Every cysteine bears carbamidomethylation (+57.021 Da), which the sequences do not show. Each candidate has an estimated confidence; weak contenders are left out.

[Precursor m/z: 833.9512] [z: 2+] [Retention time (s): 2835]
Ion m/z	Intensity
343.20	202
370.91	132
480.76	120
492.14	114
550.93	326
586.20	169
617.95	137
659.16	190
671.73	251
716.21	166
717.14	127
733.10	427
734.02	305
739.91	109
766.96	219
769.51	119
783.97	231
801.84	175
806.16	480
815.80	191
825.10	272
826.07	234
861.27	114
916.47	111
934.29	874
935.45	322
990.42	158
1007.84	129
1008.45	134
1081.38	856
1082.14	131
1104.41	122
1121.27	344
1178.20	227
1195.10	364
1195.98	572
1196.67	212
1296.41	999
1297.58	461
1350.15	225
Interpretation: VTGITNFGAFIDLGGGK
Confidence: 99%
Runners-up: none
Chemical formula: C76H119N19O23; Monoisotopic mass: 1665.8726 Da; Explained intensity: 54%; Source protein: S1 RNA binding domain protein (C8U37_10341, A0A2T5IPA4); Residues: 13-29; Residues the ladder does not order: V1-I4, T5-N6, G8-A9, D12-K17
Peak labels:
y7: 659.16
y8: 806.16
y10: 934.29
y11: 1081.38
y13: 1296.41
b4: 370.91
b6: 586.20
b7: 733.10
b9: 861.27
b10: 1008.45
b11: 1121.27
b7-NH3: 716.21
b10-H2O: 990.42
b11-NH3: 1104.41
y10 M+1: 935.45
y13 M+1: 1297.58

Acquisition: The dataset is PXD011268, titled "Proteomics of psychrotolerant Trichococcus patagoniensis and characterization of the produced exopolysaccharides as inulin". Sample: Trichococcus patagoniensis. Cleavage enzyme: trypsin. Data were collected with CID fragmentation on LTQ Orbitrap. Fragments were measured at unit resolution, so match them within 0.5 m/z.